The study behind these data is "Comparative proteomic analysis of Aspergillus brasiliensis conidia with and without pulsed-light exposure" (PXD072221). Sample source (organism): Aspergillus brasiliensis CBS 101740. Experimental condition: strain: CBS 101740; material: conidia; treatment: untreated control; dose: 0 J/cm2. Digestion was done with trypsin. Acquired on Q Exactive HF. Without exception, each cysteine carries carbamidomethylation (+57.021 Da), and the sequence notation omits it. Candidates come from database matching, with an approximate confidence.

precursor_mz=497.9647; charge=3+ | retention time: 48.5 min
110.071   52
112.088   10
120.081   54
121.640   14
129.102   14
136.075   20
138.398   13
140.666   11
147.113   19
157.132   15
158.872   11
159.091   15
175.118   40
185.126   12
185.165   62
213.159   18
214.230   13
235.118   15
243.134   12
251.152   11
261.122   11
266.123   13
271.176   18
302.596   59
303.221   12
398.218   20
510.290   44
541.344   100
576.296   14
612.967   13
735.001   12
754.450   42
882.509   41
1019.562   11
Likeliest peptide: VIFIHQNVPGVLR, probability 0.99
Modifications: none | Calculated mass: 1490.8722 Da | Mass error: +0.1 ppm | Share of listed intensity explained: 64% | Backbone bonds with an ion: 6 of 12 | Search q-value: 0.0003 | Taxon: Aspergillus brasiliensis | Precursor neutral mass: 1490.872 Da | Order taken from the database: V1-I2, F3-I4, N7-V8, P9-L12
Peak identities:
110.071   52 <Imm-H>
112.088   10 <Imm-R-NH3>
120.081   54 <Imm-F>
121.640   14 <none>
129.102   14 <none>
136.075   20 <none>
138.398   13 <none>
140.666   11 <none>
147.113   19 <none>
157.132   15 <none>
158.872   11 <none>
159.091   15 <none>
175.118   40 <y1>
185.126   12 <none>
185.165   62 <a2>
213.159   18 <b2>
214.230   13 <none>
235.118   15 <none>
243.134   12 <none>
251.152   11 <int IH>
261.122   11 <none>
266.123   13 <int HQ>
271.176   18 <y5²⁺>
302.596   59 <none>
303.221   12 <none>
398.218   20 <int FIH>
510.290   44 <y9²⁺>
541.344   100 <y5>
576.296   14 <none>
612.967   13 <none>
735.001   12 <none>
754.450   42 <y7>
882.509   41 <y8>
1019.562   11 <y9>